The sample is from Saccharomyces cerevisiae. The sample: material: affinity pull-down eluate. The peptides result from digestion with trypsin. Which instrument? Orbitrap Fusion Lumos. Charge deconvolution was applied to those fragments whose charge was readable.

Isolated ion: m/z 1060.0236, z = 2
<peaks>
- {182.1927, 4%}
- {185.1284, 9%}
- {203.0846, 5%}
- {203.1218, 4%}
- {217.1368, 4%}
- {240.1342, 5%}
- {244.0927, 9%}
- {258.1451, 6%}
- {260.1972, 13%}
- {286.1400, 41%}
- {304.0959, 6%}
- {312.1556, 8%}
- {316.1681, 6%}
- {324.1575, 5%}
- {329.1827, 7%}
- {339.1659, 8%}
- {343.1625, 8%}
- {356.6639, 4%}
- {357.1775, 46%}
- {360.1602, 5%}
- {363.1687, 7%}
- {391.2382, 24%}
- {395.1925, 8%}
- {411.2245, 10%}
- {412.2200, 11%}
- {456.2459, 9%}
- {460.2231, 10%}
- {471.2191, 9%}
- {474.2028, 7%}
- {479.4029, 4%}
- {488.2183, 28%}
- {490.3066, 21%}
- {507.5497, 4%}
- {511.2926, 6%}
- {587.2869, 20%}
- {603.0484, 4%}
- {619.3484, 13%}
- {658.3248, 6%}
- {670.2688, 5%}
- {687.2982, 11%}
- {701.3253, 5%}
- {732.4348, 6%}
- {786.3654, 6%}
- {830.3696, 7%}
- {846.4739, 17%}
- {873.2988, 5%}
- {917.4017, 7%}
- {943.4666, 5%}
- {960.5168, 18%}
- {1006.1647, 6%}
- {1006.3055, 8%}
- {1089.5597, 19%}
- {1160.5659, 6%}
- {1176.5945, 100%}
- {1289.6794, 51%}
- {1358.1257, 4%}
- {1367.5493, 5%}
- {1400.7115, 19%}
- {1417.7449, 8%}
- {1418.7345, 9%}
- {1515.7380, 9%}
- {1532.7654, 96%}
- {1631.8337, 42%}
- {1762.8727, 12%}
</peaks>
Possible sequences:
1) GDLAMVDQISENNLEVMLK (confidence 0.99)
PTMs: none
Precursor error: -0.5 ppm
Matched intensity: 79%
Backbone bonds with an ion: 15 of 18
Order not shown by the fragments: G1-L3, L18-K19
Annotation: 185.13 = internal LA | 203.08 = internal AM | 244.09 = internal DQ | 258.15 = a3 | 260.20 = y2 | 286.14 = b3 | 316.17 = internal LAM | 329.18 = a4 | 339.17 = b4-H2O | 343.16 = internal VDQ | 357.18 = b4 | 360.16 = internal EVM | 391.24 = y3 | 456.25 = internal VDQI | 460.22 = a5 | 471.22 = internal ENNL | 474.20 = internal MVDQ | 488.22 = b5 | 490.31 = y4 | 587.29 = b6 | 619.35 = y5 | 732.43 = y6 | 830.37 = b8 | 846.47 = y7 | 960.52 = y8 | 1089.56 = y9 | 1176.59 = y10 | 1289.68 = y11 | 1400.71 = y12-NH3 | 1417.74 = y12 | 1515.74 = y13-NH3 | 1532.77 = y13 | 1631.83 = y14 | 1762.87 = y15